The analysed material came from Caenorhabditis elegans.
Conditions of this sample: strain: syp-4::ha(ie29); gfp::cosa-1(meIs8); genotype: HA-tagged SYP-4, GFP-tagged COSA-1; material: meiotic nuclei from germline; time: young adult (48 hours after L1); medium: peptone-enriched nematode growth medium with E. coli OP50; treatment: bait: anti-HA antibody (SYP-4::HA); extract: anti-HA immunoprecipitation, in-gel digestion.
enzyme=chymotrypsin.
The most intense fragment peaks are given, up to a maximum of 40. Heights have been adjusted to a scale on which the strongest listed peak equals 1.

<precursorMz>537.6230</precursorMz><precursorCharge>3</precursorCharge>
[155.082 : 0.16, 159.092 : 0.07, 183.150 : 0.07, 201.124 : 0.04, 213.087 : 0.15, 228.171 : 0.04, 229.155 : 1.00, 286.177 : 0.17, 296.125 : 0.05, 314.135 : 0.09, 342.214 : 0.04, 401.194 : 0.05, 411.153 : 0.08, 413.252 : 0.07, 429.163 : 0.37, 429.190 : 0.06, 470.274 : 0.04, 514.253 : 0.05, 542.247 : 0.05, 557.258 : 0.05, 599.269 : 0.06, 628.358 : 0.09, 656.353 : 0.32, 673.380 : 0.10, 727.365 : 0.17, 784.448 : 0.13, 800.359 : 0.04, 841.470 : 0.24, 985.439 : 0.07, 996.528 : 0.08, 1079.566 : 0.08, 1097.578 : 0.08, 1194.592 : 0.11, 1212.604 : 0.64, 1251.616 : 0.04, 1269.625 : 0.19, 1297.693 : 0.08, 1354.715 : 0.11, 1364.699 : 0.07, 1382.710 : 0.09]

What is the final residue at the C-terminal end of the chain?
Leucine or isoleucine, written L/I.

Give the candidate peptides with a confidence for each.
KVNAGWKPDTDIGPL (very strong, 99%)

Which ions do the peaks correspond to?
229.155 y2, 1212.604 b11, 429.163 PDTD internal, 656.353 b6, 286.177 y3, 155.082 GP internal, 213.087 PD internal, 784.448 b7, 1354.715 a13, 1194.592 b11-H2O, 1382.710 b13, 628.358 a6, 314.135 PDT internal, 1079.566 b10-H2O, 1097.578 b10, 996.528 b9, 413.252 b4, 159.092 Imm-W, 1364.699 b13-H2O, 429.190 NAGW internal, 599.269 PDTDIG internal, 542.247 PDTDI internal, 296.125 PDT-H2O internal, 228.171 b2, 342.214 b3, 470.274 b5